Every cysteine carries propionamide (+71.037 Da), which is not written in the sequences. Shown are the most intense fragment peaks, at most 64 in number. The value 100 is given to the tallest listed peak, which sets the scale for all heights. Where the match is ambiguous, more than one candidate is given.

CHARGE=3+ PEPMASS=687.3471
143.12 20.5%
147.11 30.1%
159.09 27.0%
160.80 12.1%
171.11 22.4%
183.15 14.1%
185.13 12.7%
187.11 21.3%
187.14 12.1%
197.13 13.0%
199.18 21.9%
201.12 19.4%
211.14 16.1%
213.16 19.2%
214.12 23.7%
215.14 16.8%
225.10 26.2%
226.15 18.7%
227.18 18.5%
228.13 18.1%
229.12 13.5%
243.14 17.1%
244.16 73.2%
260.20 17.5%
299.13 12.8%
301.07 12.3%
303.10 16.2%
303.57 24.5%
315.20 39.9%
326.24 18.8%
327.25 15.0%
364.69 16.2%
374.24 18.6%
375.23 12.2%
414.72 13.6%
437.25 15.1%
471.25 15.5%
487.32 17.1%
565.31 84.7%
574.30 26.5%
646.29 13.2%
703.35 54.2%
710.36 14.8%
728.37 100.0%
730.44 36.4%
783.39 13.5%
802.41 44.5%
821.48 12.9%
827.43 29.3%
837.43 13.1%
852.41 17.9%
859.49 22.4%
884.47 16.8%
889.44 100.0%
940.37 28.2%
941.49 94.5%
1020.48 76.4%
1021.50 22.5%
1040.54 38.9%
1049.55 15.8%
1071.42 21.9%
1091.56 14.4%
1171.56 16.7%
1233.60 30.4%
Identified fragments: 147.11 -> y1 +K | 244.16 -> y2 +P | 315.20 -> y3 +A | 574.30 -> y5 +MQ | 703.35 -> y6 +E | 802.41 -> y7 +V | 889.44 -> y8 +S | 1020.48 -> y9 +M | 1233.60 -> y12 +GGV | 225.10 -> b2 +HS | 437.25 -> b4 +VL | 565.31 -> b5 +Q | 728.37 -> b6 +Y | 364.69 -> b6++ | 827.43 -> b7 +V | 884.47 -> b8 +G | 941.49 -> b9 +G | 471.25 -> b9++ | 1040.54 -> b10 +V | 226.15 -> y2-H2O | 710.36 -> b6-H2O | 187.11 -> int SV | 201.12 -> int VE-CO | 213.16 -> int VL | 214.12 -> int VGG | 229.12 -> int VE
Candidate: HSVLQYVGGVMSVEMQAPK (very high)
Modified residues: none
Formula: C90H146N24O27S2
Intensity explained: 61%
Bonds covered: 15 of 18
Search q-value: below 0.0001
Source protein: FGGY carbohydrate kinase domain-containing protein (FGGY, A0AAA9TQQ4)
Location: 130-148
Taxon: Bos taurus
Observed mass: 2059.019 Da

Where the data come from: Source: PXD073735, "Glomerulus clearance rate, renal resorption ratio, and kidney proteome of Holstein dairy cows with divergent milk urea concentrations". The specimen is from Bos taurus. Experimental condition: strain: German Holstein; material: kidney cortex and medulla; medium: total mixed ration, 15% crude protein. The digestion used trypsin. Mass spectrometer: Q Exactive HF.